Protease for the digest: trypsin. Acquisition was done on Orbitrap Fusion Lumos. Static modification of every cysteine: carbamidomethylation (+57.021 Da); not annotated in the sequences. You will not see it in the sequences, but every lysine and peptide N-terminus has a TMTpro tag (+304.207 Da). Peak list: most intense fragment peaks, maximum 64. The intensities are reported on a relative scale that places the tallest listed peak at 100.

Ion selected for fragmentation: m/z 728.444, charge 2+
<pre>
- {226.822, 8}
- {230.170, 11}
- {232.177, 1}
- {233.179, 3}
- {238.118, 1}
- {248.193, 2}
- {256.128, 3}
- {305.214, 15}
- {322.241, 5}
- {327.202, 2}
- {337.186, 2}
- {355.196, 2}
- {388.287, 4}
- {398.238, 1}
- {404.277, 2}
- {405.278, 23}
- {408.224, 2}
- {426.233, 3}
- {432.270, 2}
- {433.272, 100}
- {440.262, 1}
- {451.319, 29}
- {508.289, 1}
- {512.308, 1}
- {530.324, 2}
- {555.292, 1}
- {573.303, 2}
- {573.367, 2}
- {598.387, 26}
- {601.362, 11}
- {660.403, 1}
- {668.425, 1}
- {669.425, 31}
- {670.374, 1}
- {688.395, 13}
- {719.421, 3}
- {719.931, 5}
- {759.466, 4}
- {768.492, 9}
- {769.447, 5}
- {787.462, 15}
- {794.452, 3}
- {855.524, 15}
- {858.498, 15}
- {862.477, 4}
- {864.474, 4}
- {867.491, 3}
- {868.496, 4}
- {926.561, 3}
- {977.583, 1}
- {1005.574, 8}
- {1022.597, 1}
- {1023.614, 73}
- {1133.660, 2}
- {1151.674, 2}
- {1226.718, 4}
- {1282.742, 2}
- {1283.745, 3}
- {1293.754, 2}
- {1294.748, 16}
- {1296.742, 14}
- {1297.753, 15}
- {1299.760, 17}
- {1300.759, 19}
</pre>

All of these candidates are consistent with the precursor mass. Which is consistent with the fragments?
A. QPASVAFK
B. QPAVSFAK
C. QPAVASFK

Which one? A, QPASVAFK. Counting the matched b and y ions gives 15 for A, 11 for B and 11 for C.

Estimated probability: 99%
Explained peaks: internal PAS-H2O (238.118) | internal PAS (256.128) | whole tag (305.214) | internal PASV (355.196) | a1 (405.278) | internal PASVA (426.233) | b1 (433.272) | y1 (451.319) | y7++ (512.308) | b2 (530.324) | internal PASVAF (573.303) | a3 (573.367) | y2 (598.387) | b3 (601.362) | a4 (660.403) | y3 (669.425) | b4 (688.395) | precursor-NH3++ (719.931) | a5 (759.466) | y4 (768.492) | b5-H2O (769.447) | b5 (787.462) | y5 (855.524) | b6 (858.498) | y6 (926.561) | b7 (1005.574) | y7 (1023.614)